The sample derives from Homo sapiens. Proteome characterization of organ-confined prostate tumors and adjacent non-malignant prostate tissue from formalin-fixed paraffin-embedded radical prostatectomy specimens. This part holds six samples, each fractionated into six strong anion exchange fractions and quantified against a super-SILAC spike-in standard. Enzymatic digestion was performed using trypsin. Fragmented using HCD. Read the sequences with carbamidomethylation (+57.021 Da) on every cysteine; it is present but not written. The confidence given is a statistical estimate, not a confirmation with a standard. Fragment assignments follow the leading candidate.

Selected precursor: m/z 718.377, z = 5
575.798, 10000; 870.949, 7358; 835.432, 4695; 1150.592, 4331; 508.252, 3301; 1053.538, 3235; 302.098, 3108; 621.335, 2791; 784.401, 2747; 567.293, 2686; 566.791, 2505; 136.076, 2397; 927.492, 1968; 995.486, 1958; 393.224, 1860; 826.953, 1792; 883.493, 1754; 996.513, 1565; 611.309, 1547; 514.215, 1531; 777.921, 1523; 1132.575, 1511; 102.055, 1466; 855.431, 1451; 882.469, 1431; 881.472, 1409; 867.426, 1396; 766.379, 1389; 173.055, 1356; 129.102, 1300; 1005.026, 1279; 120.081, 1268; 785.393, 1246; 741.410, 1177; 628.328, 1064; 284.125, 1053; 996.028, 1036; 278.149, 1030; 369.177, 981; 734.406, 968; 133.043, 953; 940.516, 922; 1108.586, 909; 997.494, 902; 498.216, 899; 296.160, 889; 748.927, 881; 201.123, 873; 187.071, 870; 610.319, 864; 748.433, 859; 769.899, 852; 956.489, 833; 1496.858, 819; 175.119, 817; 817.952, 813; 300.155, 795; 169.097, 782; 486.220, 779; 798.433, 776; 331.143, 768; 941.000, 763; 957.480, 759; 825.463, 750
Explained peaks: 175.12 [y(1)]; 393.22 [y(3)]; 508.25 [y(4)]; 621.34 [y(5)]; 784.40 [y(6)]; 855.43 [y(7)]; 956.49 [y(8)]; 1053.54 [y(9)]; 1150.59 [y(10)]; 575.80 [y(10)(2+)]; 611.31 [y(11)(2+)]; 628.33 [b(6)]; 741.41 [b(7)]; 798.43 [b(8)]; 748.43 [b(15)(2+)]; 940.52 [b(19)(2+)]; 1005.03 [b(20)(2+)]; 766.38 [y(6)-H2O]; 1132.58 [y(10)-H2O]; 566.79 [y(10)-H2O(2+)]; 567.29 [y(10)-NH3(2+)]; 369.18 [b(4)-NH3]; 498.22 [b(5)-NH3]; 610.32 [b(6)-H2O]; 881.47 [b(9)-H2O]; 882.47 [b(9)-NH3]; 1108.59 [b(11)-H2O]; 996.03 [b(20)-H2O(2+)]; 996.51 [b(20)-NH3(2+)]; 169.10 [int(PA)]; 187.07 [int(GE)]; 201.12 [int(SL)]; 278.15 [int(PPT-H2O)]; 284.13 [int(PAD)]; 296.16 [int(PPT)]; 300.16 [int(LGE)]; 331.14 [int(VCA)]; 514.22 [int(PADTE)]; 102.06 [imm(E)]; 120.08 [imm(F)]; 133.04 [imm(C(cam))]; 136.08 [imm(Y)]
Proposed sequence: QSLGELIGTLNAAKVPADTEVVCAPPTAYIDFAR (90%)
Modified residues: only the fixed ones
Calculated monoisotopic mass: 3586.8341 Da
Backbone bonds with an ion: 16 of 33
Protein: Triosephosphate isomerase (TPI1, P60174)
Residues: 20-53
Taxon: Homo sapiens
Neutral mass: 3586.849 Da
Order not shown by the fragments: Q1-L6, T9-V15, P16-T19, V21-C23, F32-A33